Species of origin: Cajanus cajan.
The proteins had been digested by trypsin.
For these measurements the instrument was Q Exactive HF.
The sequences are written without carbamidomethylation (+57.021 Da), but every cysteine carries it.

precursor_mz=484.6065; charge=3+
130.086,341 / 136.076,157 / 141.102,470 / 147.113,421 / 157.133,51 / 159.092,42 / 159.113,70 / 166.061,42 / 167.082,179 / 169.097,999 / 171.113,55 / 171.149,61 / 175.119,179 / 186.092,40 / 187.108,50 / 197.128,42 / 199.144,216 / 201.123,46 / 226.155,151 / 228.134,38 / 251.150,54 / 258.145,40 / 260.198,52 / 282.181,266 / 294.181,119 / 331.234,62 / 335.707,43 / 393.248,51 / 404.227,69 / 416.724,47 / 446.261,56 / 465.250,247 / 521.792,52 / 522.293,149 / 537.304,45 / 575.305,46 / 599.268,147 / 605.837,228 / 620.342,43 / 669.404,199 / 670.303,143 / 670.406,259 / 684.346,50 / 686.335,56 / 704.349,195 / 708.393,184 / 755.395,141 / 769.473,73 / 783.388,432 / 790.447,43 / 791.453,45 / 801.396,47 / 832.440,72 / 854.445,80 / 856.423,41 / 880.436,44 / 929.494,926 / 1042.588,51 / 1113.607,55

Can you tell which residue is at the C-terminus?
It is lysine (K).

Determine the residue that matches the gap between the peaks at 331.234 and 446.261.
With a residue mass of 115.027, aspartate (D) matches the gap of 115.027.

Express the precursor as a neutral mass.
From (m/z − 1.00728) × 3 we get 1450.798 Da.

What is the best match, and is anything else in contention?
- GAIPALPKEEDALK, near certain

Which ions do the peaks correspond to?
929.494 y(8); 147.113 y(1); 130.086 y(1)-NH3; 282.181 internal AIP; 465.250 y(8)++; 605.837 y(11)++; 704.349 y(6); 599.268 internal PKEED; 670.303 internal PKEEDA; 832.440 y(7); 404.227 y(11)+++; 331.234 y(3); 686.335 y(6)-H2O; 446.261 y(4); 1113.607 y(10); 260.198 y(2); 521.792 y(9)++; 416.724 y(7)++; 575.305 y(5)